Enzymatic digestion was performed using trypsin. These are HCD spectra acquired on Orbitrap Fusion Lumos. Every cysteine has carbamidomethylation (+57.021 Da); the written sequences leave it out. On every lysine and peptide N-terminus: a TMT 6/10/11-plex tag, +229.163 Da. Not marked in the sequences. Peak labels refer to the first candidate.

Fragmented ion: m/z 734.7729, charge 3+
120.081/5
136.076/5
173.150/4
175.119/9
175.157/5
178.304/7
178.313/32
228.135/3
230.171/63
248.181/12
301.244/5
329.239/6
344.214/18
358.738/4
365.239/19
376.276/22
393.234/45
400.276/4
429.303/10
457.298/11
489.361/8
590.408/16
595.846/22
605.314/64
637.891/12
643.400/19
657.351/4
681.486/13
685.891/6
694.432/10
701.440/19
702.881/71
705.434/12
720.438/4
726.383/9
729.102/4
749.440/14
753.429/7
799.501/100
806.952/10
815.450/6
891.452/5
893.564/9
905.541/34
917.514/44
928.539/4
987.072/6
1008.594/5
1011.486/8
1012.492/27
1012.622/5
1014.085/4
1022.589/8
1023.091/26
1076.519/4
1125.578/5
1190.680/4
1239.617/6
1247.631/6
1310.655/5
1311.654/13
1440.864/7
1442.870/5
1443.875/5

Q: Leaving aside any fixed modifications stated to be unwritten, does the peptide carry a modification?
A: The answer is yes: deamidation on N9.

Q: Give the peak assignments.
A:
376.28,y1+ +K
489.36,y2+ +I
590.41,y3+ +T
705.43,y4+ +D
917.51,y6+ +PN(deam)
637.89,y7++ +K
694.43,y8++ +I
799.50,y10++ +PL
905.54,y12++ +PD
393.23,b1+ +Y
605.31,b3+ +PD
815.45,b5+ +PL
928.54,b6+ +I
643.40,b7++ +K
749.44,b9++ +PN(deam)
806.95,b10++ +D
344.21,y4-H2O++
365.24,a1+
729.10,p-NH3+++
681.49,int PLIK
893.56,int PDPLIK
136.08,imm. Y
230.17,intact tag

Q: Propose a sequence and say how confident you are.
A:
  YPDPLIKPN(deam)DTIK - 98%